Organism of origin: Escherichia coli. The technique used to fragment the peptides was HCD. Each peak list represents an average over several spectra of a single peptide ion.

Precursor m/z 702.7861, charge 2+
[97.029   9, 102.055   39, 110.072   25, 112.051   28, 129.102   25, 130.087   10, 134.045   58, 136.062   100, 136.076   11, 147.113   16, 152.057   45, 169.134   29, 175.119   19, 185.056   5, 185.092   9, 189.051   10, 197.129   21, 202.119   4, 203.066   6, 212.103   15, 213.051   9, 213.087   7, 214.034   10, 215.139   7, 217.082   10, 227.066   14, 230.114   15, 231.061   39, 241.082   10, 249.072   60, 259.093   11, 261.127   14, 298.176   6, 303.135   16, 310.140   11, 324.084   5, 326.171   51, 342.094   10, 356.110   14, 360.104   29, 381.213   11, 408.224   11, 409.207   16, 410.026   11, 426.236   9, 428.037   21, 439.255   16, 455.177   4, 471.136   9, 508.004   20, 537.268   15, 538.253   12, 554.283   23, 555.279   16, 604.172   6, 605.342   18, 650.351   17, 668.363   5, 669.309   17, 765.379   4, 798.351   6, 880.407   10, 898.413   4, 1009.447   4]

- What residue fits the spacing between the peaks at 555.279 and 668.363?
  Here the gap is 113.084, a match for leucine or isoleucine (L/I) with its residue mass of 113.084.

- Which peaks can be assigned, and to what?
  y1	134.045
y2	249.072
b2	230.114
b4	426.236
b5	555.279
b6	668.363
b8	898.413
y2-H2O	231.061
y3-H2O	360.104
y5-H2O	604.172
b2-H2O	212.103
b2-NH3	213.087
b3-NH3	310.140
b4-H2O	408.224
b4-NH3	409.207
b5-H2O	537.268
b5-NH3	538.253
b6-H2O	650.351
b7-H2O	765.379
b8-H2O	880.407
b9-H2O	1009.447
a2	202.119
int. TPV	298.176
int. PVE	326.171
int. PVEL	439.255
int. PVELD	554.283
int. PVELDD	669.309
immonium E	102.055

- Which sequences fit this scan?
  QTPVELDDEEDD (99%)